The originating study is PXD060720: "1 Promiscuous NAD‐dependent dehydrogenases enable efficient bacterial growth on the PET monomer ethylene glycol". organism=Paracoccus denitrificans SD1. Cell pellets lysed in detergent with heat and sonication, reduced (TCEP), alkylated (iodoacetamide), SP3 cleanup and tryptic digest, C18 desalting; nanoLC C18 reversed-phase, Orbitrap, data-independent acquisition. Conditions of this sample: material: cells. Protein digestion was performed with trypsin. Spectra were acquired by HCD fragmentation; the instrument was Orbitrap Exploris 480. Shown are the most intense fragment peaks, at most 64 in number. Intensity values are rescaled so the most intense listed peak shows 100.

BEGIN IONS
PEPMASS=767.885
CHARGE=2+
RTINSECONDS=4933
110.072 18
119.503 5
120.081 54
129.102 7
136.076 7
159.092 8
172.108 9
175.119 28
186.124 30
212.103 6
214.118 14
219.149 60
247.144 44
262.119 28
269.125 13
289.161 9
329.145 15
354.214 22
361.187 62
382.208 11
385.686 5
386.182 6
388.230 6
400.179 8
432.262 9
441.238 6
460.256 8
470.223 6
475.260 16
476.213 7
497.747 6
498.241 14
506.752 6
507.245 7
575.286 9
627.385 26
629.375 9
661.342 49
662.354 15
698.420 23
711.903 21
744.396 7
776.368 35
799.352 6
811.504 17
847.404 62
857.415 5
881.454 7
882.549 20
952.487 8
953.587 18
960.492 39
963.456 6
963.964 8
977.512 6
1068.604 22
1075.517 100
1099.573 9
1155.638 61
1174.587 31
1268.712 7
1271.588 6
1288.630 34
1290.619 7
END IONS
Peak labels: {"imm(F)": 120.08, "imm(W)": 159.09, "y1": 175.12, "int NV-CO": 186.12, "int NV": 214.12, "a2": 219.15, "b2": 247.14, "int FN": 262.12, "y2": 289.16, "int NVD": 329.15, "b3": 361.19, "y3": 388.23, "a4": 432.26, "b4": 460.26, "y4": 475.26, "int FNVD": 476.21, "b5": 575.29, "y5": 661.34, "y6": 776.37, "y7": 847.40, "y8": 960.49, "y9": 1075.52, "y10": 1174.59, "y11": 1288.63}
Possible identities: {"VFNVDLADWSVNR": "99%"}
Mods: none
Molecular formula: C69H103N19O21
Share of listed intensity explained: 61%
Backbone bonds with an ion: 11 of 12
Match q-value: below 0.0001
Protein: Xanthine dehydrogenase, molybdenum binding subunit apoprotein / Xanthine oxidase (Pden_4258, A1B9X8)
Location: 699-711
Observed mass: 1533.755 Da
Residues the ladder does not order: V1-F2